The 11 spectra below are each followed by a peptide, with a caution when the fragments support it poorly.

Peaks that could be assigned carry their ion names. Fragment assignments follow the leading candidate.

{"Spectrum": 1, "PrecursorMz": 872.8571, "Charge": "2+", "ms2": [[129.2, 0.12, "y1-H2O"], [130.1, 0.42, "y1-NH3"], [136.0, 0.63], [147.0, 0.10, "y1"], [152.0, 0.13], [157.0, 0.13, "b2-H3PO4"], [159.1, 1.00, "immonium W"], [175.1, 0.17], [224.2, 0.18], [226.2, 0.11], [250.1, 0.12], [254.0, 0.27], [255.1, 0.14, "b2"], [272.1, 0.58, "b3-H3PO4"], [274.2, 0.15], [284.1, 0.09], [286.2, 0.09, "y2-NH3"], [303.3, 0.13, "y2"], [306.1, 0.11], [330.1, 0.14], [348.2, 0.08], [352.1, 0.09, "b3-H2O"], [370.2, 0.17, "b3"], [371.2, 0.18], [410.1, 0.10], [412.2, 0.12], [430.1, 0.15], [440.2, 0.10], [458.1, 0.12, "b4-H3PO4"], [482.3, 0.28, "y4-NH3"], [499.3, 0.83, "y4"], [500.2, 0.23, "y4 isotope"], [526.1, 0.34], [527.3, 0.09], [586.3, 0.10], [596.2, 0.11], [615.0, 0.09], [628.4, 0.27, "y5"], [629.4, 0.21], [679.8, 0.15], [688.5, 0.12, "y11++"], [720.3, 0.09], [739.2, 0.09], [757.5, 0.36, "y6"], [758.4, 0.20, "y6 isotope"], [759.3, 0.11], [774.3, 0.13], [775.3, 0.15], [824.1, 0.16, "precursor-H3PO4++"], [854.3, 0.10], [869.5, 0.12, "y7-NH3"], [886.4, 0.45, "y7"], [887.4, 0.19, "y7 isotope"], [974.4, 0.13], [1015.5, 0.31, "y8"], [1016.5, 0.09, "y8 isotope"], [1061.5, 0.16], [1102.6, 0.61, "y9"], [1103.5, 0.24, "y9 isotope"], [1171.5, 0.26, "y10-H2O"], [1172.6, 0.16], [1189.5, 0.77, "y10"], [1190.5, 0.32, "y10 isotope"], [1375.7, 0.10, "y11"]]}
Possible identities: {"SS(ph)DWSSEEEEPVRK": "highly likely", "S(ph)SDWSSEEEEPVRK": "less likely"}
Too few site-determining ions to place the modification firmly.
Modifications: phosphorylation on S2 | Precursor mass error: +0.4 ppm | Share of listed intensity explained: 64% | Source protein: Atlastin-1 (Atl1, Q8BH66) | Protein positions: 18-31 | Species: Mus musculus

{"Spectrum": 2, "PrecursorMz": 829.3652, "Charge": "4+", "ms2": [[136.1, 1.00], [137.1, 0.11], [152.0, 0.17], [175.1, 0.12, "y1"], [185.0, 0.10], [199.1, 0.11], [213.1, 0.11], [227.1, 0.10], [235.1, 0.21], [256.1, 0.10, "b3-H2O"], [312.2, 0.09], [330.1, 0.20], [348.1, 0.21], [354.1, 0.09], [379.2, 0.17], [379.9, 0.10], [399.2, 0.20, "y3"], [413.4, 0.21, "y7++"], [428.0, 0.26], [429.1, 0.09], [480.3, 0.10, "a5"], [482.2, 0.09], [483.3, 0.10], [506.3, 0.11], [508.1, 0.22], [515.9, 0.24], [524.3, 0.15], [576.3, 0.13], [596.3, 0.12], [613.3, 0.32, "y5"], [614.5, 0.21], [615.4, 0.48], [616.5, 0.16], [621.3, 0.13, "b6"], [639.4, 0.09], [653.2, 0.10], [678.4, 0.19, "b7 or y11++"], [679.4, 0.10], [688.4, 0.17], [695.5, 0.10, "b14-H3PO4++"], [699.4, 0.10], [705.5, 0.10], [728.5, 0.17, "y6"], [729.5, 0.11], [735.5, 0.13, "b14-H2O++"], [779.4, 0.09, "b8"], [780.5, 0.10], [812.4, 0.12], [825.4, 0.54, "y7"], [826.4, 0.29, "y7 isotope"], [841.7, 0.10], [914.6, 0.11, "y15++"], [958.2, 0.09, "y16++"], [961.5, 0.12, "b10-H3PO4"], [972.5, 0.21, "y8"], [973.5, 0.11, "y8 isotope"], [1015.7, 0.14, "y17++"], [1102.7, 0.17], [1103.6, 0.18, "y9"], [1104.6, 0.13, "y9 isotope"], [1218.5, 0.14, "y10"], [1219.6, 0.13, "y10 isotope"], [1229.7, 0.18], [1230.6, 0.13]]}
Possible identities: {"ASDPHLGTLS(ph)PEDSELETHDMFPDTIHSR": "highly likely"}
Modifications: phosphorylation on S10 | Precursor mass error: +2.5 ppm | Share of listed intensity explained: 38% | Source protein: Mitogen-activated protein kinase kinase kinase kinase 2 (Map4k2, Q61161) | Protein positions: 289-317 | Species: Mus musculus

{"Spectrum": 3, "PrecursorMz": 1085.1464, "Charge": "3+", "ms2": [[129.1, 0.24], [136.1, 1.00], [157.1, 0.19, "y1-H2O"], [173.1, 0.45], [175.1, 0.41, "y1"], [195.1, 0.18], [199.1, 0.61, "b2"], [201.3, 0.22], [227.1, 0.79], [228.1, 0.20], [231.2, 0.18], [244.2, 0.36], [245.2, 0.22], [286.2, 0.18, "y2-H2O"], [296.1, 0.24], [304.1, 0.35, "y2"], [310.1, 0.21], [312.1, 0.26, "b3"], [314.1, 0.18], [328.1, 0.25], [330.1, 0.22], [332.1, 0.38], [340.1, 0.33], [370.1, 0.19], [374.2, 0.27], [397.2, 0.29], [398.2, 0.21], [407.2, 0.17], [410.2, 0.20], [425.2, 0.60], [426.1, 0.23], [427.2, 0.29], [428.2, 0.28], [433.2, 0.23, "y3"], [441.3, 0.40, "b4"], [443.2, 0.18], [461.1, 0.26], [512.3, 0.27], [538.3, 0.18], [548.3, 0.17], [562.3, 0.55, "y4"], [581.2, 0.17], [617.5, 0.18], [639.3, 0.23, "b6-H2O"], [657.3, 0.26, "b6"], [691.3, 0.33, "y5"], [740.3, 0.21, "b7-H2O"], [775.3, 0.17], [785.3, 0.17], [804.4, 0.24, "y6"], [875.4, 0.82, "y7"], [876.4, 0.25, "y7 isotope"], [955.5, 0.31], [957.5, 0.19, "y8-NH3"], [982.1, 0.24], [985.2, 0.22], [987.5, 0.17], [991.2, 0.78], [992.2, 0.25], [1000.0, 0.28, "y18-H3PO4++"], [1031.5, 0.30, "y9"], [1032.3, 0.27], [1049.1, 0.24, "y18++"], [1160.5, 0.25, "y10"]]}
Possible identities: {"TPLESETQSIAPPTESS(ph)EEEGVALEEEER": "less likely", "TPLESETQSIAPPTES(ph)SEEEGVALEEEER": "less likely", "TPLESETQSIAPPT(ph)ESSEEEGVALEEEER": "less likely", "TPLESETQS(ph)IAPPTESSEEEGVALEEEER": "less likely"}
Too few site-determining ions to place the modification firmly.
Source protein: Brevican core protein (Bcan, Q61361) | Protein positions: 425-453 | Species: Mus musculus

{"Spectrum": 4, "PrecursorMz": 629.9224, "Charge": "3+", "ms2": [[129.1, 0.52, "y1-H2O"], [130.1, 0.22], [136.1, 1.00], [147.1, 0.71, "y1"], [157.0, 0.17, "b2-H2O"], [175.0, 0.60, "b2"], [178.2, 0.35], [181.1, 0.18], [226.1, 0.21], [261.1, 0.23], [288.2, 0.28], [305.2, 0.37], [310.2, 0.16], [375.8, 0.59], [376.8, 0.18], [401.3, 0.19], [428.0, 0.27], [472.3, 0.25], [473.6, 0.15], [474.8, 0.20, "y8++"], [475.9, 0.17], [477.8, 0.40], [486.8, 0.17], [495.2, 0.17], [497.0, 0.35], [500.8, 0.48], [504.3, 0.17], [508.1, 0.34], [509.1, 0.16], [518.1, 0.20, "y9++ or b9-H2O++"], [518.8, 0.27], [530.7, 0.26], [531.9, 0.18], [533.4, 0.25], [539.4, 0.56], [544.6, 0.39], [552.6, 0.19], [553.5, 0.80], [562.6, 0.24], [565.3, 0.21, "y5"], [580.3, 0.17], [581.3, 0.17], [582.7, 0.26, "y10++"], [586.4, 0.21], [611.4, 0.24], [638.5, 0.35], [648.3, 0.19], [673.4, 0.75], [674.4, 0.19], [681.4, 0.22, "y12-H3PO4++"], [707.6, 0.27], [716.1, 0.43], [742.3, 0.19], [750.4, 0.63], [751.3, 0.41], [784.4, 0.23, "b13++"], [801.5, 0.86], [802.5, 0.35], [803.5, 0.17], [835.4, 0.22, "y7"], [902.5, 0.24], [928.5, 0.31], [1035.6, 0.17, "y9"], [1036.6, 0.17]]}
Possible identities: {"SSSS(ph)S(ph)QESLNRPFSSK": "less likely", "SSS(ph)SS(ph)QESLNRPFSSK": "less likely", "SS(ph)SSS(ph)QESLNRPFSSK": "less likely", "SSS(ph)S(ph)SQESLNRPFSSK": "less likely"}
Too few site-determining ions to place the modification firmly.

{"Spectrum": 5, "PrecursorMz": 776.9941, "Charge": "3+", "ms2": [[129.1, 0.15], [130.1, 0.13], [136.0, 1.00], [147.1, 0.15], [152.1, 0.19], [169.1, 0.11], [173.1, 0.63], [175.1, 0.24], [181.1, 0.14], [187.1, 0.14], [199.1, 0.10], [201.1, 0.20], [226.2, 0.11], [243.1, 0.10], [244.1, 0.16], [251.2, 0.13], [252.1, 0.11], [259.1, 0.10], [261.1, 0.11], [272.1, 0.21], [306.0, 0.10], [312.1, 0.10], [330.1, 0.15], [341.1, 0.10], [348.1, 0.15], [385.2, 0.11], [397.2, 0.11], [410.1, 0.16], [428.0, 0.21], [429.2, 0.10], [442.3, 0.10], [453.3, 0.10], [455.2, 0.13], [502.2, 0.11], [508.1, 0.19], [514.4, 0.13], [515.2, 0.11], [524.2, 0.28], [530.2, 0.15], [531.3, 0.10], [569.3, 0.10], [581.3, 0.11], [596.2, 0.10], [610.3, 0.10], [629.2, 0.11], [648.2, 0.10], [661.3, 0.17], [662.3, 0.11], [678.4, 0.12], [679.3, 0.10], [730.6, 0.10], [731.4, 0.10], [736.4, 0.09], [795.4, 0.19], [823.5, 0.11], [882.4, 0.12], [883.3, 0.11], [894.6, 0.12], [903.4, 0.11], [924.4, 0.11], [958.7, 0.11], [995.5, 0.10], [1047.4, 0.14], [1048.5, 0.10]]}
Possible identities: unassigned

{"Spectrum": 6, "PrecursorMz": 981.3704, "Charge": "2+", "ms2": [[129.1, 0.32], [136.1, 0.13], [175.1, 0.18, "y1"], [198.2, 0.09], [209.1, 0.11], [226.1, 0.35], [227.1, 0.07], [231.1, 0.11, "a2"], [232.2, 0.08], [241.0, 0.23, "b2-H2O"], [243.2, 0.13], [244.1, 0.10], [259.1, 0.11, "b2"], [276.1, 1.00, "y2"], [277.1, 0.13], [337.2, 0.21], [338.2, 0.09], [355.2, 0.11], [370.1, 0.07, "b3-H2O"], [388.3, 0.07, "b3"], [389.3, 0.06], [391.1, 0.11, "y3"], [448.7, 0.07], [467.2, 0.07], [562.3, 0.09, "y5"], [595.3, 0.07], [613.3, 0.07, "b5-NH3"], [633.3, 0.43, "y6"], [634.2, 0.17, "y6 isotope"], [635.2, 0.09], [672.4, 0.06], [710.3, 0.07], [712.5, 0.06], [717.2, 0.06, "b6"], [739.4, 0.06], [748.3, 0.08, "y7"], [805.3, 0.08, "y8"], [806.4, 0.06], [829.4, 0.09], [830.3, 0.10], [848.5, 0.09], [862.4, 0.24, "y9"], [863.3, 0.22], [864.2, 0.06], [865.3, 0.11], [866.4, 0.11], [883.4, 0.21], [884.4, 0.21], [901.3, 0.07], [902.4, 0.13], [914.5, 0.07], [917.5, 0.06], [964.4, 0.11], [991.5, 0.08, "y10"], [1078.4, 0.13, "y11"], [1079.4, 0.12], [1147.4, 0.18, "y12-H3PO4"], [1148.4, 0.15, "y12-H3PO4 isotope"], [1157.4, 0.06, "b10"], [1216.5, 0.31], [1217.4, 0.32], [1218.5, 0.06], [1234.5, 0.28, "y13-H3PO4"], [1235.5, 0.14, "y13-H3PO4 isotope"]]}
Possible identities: {"EEENKSS(ph)SEGGDAGNDTR": "highly likely", "EEENKS(ph)SSEGGDAGNDTR": "less likely"}
Too few site-determining ions to place the modification firmly.
Modifications: phosphorylation on S7 | Precursor mass error: -1.1 ppm | Share of listed intensity explained: 45% | Source protein: Hepatoma-derived growth factor-related protein 3 (Hdgfl3, Q9JMG7) | Protein positions: 172-189 | Species: Mus musculus

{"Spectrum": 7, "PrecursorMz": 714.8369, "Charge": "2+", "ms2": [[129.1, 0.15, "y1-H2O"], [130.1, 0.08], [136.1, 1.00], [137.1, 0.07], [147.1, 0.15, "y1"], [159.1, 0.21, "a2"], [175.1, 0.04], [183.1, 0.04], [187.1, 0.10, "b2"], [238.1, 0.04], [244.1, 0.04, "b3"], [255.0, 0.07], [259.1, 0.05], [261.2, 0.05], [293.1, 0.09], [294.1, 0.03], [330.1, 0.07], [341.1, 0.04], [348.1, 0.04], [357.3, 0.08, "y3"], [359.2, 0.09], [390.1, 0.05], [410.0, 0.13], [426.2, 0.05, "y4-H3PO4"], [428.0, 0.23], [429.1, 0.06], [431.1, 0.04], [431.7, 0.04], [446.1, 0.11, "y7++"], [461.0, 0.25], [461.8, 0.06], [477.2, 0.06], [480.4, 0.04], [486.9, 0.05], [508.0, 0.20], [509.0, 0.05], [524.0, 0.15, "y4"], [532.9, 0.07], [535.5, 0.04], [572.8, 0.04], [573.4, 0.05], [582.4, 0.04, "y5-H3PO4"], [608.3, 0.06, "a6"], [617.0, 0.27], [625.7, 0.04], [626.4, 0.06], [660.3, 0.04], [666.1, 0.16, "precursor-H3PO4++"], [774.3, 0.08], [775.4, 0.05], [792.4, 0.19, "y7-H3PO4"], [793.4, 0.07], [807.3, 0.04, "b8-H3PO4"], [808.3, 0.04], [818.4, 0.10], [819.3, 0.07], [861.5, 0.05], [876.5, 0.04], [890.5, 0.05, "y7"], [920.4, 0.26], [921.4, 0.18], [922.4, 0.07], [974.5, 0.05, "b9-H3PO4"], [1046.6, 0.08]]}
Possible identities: {"SVGQS(ph)PLRS(ph)PLK": "almost certain"}
Modifications: phosphorylation on S5 and phosphorylation on S9 | Precursor mass error: +1.2 ppm | Share of listed intensity explained: 25% | Source protein: Bridge-like lipid transfer protein family member 1 (Bltp1, A2AAE1) | Protein positions: 1297-1308 | Species: Mus musculus

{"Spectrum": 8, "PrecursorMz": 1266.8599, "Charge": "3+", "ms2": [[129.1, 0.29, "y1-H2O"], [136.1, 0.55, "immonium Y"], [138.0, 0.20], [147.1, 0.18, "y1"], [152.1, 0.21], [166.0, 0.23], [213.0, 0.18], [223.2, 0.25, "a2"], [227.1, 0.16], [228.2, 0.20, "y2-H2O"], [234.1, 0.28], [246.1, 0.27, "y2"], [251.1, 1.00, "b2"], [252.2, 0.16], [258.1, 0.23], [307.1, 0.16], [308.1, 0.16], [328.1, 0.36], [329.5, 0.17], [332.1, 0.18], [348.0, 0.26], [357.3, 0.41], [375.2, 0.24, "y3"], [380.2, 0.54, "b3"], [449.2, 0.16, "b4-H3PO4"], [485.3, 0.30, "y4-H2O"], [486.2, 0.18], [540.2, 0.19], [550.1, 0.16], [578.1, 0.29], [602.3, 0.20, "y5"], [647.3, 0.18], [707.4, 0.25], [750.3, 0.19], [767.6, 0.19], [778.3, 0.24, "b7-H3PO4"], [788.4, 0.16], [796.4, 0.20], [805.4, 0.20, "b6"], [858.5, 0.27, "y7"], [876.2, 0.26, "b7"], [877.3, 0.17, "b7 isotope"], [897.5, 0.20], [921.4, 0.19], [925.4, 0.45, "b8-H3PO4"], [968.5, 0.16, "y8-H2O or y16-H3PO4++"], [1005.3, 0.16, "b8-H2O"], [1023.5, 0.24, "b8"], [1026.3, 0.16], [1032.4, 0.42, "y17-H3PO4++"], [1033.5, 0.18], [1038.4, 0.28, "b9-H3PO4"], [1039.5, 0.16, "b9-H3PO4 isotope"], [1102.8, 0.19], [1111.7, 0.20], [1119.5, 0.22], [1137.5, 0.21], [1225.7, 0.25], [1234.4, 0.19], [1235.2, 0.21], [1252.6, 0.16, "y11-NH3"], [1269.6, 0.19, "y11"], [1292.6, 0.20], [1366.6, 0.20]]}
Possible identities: {"LHES(ph)EEAFIPDDSSQYRT(ph)PS(ph)PGEQQQVQEVK": "about even", "LHES(ph)EEAFIPDDS(ph)SQYRTPS(ph)PGEQQQVQEVK": "less likely", "LHES(ph)EEAFIPDDSS(ph)QYRTPS(ph)PGEQQQVQEVK": "less likely", "LHES(ph)EEAFIPDDS(ph)SQYRT(ph)PSPGEQQQVQEVK": "less likely"}
Too few site-determining ions to place the modification firmly.
Source protein: Small membrane A-kinase anchor protein (Q9CPS8) | Protein positions: 21-51 | Species: Mus musculus

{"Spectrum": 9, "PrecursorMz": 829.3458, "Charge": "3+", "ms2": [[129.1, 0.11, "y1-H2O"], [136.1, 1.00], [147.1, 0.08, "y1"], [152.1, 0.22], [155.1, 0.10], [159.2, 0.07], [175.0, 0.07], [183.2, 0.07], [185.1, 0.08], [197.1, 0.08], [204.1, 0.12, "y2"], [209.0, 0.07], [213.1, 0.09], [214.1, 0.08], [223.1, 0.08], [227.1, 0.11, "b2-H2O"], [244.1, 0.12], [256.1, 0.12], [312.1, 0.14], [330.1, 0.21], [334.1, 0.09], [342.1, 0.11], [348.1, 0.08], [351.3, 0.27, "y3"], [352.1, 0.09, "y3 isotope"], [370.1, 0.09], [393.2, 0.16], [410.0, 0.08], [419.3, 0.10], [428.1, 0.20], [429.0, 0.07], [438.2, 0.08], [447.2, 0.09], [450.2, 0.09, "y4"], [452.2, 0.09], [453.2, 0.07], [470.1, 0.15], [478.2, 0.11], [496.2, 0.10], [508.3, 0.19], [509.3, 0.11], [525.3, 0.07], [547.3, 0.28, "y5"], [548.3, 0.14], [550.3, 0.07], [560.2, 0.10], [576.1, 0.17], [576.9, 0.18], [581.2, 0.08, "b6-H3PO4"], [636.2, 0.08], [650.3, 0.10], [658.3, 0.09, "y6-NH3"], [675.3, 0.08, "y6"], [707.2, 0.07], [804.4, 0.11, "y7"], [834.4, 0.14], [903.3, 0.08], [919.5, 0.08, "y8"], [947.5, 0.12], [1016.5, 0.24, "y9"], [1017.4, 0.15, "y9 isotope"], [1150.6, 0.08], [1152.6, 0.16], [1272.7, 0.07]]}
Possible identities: {"EDS(ph)PLGS(ph)PGSQPGTPDEQPVFGK": "less likely", "EDSPLGS(ph)PGSQPGT(ph)PDEQPVFGK": "less likely", "EDSPLGS(ph)PGS(ph)QPGTPDEQPVFGK": "less likely", "EDS(ph)PLGSPGSQPGT(ph)PDEQPVFGK": "less likely"}
Too few site-determining ions to place the modification firmly.
Source protein: Ermin (Ermn, Q5EBJ4) | Protein positions: 221-243 | Species: Mus musculus

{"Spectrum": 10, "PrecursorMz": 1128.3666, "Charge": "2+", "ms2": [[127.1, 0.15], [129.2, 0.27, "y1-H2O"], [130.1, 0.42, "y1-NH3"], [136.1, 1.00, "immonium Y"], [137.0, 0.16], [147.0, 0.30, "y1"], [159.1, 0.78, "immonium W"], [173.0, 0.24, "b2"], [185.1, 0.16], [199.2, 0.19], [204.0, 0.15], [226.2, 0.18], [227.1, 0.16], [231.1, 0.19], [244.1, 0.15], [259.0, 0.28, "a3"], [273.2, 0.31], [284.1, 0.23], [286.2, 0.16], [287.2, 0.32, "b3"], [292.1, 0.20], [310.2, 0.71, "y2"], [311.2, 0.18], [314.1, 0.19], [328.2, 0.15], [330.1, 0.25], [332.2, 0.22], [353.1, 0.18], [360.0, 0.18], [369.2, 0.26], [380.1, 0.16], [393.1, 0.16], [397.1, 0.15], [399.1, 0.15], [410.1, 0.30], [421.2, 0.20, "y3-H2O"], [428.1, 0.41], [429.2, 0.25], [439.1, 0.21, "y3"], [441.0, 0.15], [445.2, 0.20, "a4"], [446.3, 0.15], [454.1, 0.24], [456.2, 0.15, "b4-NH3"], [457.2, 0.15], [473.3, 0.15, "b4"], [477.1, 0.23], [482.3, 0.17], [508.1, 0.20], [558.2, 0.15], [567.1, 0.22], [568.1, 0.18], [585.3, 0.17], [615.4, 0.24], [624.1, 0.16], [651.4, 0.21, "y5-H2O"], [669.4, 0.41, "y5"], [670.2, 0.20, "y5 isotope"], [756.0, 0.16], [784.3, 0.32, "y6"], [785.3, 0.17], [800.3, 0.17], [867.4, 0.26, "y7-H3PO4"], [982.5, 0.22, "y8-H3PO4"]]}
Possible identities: {"GDNWYS(ph)EDEDT(ph)DTEEYK": "highly likely", "GDNWY(ph)SEDEDT(ph)DTEEYK": "less likely"}
Too few site-determining ions to place the modification firmly.
Modifications: phosphorylation on S6 and phosphorylation on T11 | Precursor mass error: +2.0 ppm | Share of listed intensity explained: 45% | Source protein: Chaperone Ric-8B (Ric8b, Q80XE1) | Protein positions: 463-479 | Species: Mus musculus

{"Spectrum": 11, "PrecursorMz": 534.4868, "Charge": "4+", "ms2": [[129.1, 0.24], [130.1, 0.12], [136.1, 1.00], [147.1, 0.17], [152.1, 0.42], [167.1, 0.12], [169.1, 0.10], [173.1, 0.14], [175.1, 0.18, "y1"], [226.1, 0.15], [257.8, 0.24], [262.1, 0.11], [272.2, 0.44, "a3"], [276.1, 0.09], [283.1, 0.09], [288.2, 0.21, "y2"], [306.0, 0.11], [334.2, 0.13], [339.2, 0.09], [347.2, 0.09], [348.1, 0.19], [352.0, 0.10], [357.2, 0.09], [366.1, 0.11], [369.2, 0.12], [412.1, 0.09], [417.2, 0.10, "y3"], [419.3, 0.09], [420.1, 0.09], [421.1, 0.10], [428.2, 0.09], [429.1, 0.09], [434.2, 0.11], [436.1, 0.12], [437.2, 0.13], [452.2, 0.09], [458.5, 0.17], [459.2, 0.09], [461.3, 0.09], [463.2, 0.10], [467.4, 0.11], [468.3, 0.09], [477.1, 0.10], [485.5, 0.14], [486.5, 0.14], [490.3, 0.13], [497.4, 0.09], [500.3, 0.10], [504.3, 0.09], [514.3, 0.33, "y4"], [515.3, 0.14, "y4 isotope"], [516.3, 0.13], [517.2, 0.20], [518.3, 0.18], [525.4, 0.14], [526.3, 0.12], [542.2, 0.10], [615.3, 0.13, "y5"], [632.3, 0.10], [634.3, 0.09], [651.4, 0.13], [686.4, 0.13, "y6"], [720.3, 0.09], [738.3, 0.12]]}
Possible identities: {"GNKS(ph)PS(ph)PPPDGSPAATPEIR": "about even", "GNKS(ph)PSPPPDGS(ph)PAATPEIR": "about even", "GNKSPS(ph)PPPDGS(ph)PAATPEIR": "less likely"}
Too few site-determining ions to place the modification firmly.
Source protein: Myc box-dependent-interacting protein 1 (Bin1, O08539) | Protein positions: 293-312 | Species: Mus musculus

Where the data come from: Biological source: Mus musculus. MS used: Orbitrap Fusion Lumos. Low-resolution MS/MS; allow 0.5 m/z on fragment masses.